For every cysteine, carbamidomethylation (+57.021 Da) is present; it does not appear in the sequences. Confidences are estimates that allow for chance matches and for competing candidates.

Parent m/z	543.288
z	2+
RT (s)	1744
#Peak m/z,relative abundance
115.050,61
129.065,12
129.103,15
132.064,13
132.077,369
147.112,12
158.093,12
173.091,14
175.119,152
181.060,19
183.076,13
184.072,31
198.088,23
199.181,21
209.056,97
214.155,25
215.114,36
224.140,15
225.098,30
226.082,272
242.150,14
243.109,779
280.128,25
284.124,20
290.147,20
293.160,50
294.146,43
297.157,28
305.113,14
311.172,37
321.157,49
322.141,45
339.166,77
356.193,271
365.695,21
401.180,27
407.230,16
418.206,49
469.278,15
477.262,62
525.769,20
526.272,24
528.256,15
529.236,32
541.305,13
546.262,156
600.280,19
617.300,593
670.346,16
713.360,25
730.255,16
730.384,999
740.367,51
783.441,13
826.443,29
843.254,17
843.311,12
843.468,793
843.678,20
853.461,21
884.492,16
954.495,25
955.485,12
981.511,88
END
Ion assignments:
y6: 730.384
y7: 843.468
b2: 243.109
y5: 617.300
b2-NH3: 226.082
b3: 356.193
y4: 546.262
y1: 175.119
b3-NH3: 339.166
y8-H2O++: 477.262
y3: 418.206
a2: 215.114
y4-NH3: 529.236
b2-H2O: 225.098
y7-NH3: 826.443
y3-NH3: 401.180
internal QI-CO: 214.155
y8-NH3: 954.495
y6-NH3: 713.360
y6++: 365.695
y2: 290.147
y5-NH3: 600.280
y4-H2O: 528.256
b4: 469.278
internal QI: 242.150
y1-NH3: 158.093
Call: NQIIAQQDR
Confidence: 99%
Next best: none found
Modifications: none
Calculated mass: 1084.5625 Da
Backbone bonds with an ion: 7 of 8
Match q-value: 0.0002

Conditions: Organisms in this study: Ramazzottius varieornatus and Hypsibius exemplaris. Sample conditions: material: storage cells; treatment: starved 48 h. Protease: trypsin. Instrument: Orbitrap Exploris 480, HCD.